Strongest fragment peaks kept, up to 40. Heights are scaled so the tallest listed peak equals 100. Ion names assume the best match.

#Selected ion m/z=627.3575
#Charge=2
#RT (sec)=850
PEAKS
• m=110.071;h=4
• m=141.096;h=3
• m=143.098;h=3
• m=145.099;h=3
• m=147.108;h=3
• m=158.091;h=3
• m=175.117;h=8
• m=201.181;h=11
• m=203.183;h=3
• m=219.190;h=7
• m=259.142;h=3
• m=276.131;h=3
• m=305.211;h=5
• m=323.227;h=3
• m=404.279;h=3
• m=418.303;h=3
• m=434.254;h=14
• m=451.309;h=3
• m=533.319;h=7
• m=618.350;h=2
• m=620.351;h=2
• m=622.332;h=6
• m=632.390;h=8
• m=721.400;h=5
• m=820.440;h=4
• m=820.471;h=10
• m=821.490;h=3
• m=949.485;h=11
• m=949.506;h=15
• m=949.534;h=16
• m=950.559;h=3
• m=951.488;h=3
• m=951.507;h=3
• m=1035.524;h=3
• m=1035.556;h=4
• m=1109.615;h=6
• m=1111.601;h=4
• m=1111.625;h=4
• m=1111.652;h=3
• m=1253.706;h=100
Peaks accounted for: 175.117 y1, 622.332 y5, 721.400 y6, 820.471 y7, 434.254 b1, 533.319 b2, 632.390 b3, 158.091 y1-17, 259.142 y2-17, 618.350 precursor-18(2+), 1253.706 precursor, 305.211 tag ion
ID: (itraq8)-EVVFQATR
Reliability: near certain
Formula: C49[13C]7H92N15[15N]O16
Monoisotopic mass: 1252.7082 Da
Precursor mass error: -6.2 ppm
Bond coverage: 4 of 7
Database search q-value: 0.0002

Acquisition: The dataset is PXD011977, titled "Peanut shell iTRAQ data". Species of origin: Arachis hypogaea. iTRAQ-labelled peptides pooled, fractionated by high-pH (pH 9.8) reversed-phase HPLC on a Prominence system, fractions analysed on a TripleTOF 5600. Experimental condition: run type: fraction series; material: shell; extract: high-pH reversed-phase peptide fraction; itraq channels: mixed treatment conditions. The peptides result from digestion with trypsin. Measured on TripleTOF 5600.